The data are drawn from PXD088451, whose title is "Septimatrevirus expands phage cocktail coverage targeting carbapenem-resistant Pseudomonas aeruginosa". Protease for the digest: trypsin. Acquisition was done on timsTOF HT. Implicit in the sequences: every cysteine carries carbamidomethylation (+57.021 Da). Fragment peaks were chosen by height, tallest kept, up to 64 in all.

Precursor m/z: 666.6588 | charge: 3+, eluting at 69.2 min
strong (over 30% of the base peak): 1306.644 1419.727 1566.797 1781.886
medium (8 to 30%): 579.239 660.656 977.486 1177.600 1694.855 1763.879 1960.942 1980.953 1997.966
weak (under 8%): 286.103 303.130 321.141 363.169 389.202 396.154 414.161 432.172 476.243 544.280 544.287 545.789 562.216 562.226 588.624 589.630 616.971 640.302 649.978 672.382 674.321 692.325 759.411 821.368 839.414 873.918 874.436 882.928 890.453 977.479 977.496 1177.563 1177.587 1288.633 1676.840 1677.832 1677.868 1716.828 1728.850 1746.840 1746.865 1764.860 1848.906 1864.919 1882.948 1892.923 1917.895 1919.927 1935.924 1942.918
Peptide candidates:
  DTSQFLESLSMSKPNTGR, 99%
Formula: C83H136N24O31S
Precursor error: +1.1 ppm
Matched intensity: 82%
Bond coverage: 13 of 17
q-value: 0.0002
Order not shown by the fragments: P14-R18
Annotated peaks: b3-H2O (286.103), int. SQF (363.169), b4-H2O (414.161), b4 (432.172), y5 (544.280), y10 2+ (545.789), b5-NH3 (562.216), b5 (579.239), prec-H2O 3+ (660.656), y6 (672.382), b6-H2O (674.321), b6 (692.325), y7 (759.411), b7 (821.368), y15-NH3 2+ (839.414), y16-NH3 2+ (882.928), y8 (890.453), y9 (977.486), y11 (1177.600), y12-H2O (1288.633), y12 (1306.644), y13 (1419.727), y14 (1566.797), y15-H2O (1676.840), y15-NH3 (1677.832), y15 (1694.855), y16-H2O (1763.879), y16-NH3 (1764.860), y16 (1781.886), y17-H2O (1864.919), y17 (1882.948), prec (1997.966)